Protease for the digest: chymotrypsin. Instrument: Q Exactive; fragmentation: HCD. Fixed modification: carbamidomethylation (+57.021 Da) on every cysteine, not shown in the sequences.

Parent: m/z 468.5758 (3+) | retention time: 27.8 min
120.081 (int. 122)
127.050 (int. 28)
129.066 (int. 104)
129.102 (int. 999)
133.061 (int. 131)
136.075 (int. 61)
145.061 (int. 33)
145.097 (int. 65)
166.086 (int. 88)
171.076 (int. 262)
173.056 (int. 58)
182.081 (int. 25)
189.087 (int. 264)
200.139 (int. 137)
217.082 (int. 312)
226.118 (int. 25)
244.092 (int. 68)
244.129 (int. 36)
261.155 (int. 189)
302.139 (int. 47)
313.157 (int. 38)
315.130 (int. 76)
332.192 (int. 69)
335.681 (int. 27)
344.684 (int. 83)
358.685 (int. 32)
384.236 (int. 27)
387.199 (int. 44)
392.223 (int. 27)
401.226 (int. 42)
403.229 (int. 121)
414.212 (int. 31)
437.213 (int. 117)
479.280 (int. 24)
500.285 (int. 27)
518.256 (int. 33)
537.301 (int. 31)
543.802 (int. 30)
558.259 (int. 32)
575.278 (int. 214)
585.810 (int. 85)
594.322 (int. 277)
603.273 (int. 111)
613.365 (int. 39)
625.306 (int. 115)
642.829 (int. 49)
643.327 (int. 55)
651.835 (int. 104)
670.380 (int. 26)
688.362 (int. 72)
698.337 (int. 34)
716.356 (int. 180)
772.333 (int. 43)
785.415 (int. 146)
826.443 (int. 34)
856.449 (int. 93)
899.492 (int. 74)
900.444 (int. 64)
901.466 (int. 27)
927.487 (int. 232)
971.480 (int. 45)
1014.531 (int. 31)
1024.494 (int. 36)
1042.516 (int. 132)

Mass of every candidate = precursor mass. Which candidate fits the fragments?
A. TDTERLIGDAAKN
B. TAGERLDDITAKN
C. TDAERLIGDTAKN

Answer A: TDTERLIGDAAKN. Counting the matched b and y ions gives 18 for A, 5 for B and 8 for C.

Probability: 99%
Annotated peaks:
b2: 217.082
y11 2+: 594.322
a2: 189.087
y6: 575.278
y2: 261.155
b6: 716.356
internal-AK: 200.139
y1: 133.061
y4: 403.229
b5: 603.273
y12 2+: 651.835
y11-NH3 2+: 585.810
y7 2+: 344.684
internal-GDAA: 315.130
y7: 688.362
y3: 332.192
internal-GDA: 244.092
internal-GD: 173.056
y12-NH3 2+: 643.327
y12-H2O 2+: 642.829
b5 2+: 302.139
internal-TER: 387.199
y8 2+: 401.226
y2-NH3: 244.129
internal-GD-CO: 145.061
y5: 518.256
b6 2+: 358.685
y10 2+: 543.802
y8-H2O 2+: 392.223
y7-H2O 2+: 335.681
internal-TERL: 500.285
y9 2+: 479.280